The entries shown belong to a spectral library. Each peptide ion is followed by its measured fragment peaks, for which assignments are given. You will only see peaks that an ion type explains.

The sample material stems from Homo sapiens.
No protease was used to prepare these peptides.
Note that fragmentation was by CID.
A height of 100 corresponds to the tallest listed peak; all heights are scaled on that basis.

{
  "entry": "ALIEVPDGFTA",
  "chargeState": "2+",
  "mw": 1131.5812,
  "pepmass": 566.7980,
  "mz": [191.103, 298.212, 409.244, 427.255, 498.328, 508.313, 526.323, 589.262, 607.272, 623.375, 688.329, 706.341, 738.406, 817.370, 835.384, 930.455, 942.493, 1043.542],
  "rel_int": [2, 3, 1, 14, 4, 3, 79, 4, 100, 1, 2, 20, 1, 2, 7, 2, 9, 2],
  "assignment": ["y2", "b3", "b4-H2O", "b4", "a5", "b5-H2O", "b5", "y6-H2O", "y6", "b6", "y7-H2O", "y7", "b7", "y8-H2O", "y8", "y9-H2O", "b9", "b10"]
}
Chance of being right: 99%

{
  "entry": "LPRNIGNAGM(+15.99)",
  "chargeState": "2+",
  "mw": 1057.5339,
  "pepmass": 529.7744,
  "mz": [166.053, 223.075, 294.111, 465.175, 473.229, 497.775, 594.373, 651.394, 765.435, 819.447, 836.473, 893.493],
  "rel_int": [13, 51, 22, 28, 42, 35, 53, 14, 71, 12, 100, 96],
  "assignment": ["y1", "y2", "y3", "y5", "y9++", "prec-CH4SO++", "b5", "b6", "b7", "b8-NH3", "b8", "b9"]
}
Chance of being right: 99%

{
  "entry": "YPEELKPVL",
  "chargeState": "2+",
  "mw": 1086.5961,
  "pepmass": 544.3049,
  "mz": [197.129, 233.128, 261.123, 328.223, 456.319, 462.773, 478.759, 519.207, 569.401, 632.295, 680.432, 698.446, 760.388, 827.487, 924.543, 956.511],
  "rel_int": [9, 13, 13, 19, 19, 100, 53, 11, 18, 16, 8, 19, 24, 35, 10, 15],
  "assignment": ["PV internal", "a2", "b2", "y3", "y4", "y8++", "b8++", "b4", "y5", "b5", "y6-H2O", "y6", "b6", "y7", "y8", "b8"]
}
Chance of being right: 99%

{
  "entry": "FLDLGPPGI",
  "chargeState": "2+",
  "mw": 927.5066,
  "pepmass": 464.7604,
  "mz": [189.124, 233.165, 261.160, 286.176, 376.186, 383.229, 440.250, 489.271, 528.280, 546.292, 553.334, 643.345, 740.398, 797.418],
  "rel_int": [2, 3, 2, 8, 25, 63, 100, 67, 5, 49, 14, 7, 2, 12],
  "assignment": ["y2", "a2", "b2", "y3", "b3", "y4", "y5", "b4", "b5-H2O", "b5", "y6", "b6", "b7", "b8"]
}
Chance of being right: 99%

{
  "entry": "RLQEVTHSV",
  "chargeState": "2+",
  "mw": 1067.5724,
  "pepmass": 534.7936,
  "mz": [205.118, 225.098, 239.114, 324.166, 342.177, 398.251, 423.732, 425.214, 432.738, 443.224, 467.249, 476.254, 499.300, 527.294, 542.294, 598.368, 626.362, 699.414, 709.399, 727.410, 864.470],
  "rel_int": [4, 4, 4, 20, 6, 4, 17, 11, 35, 6, 19, 100, 6, 2, 3, 3, 27, 2, 16, 44, 14],
  "assignment": ["y2", "HS internal", "TH internal", "y3-H2O", "y3", "b3", "b7-H2O++", "y4-H2O", "b7++", "y4", "b8-H2O++", "b8++", "a4", "b4", "y5", "a5", "b5", "a6", "b6-H2O", "b6", "b7"]
}
Chance of being right: 99%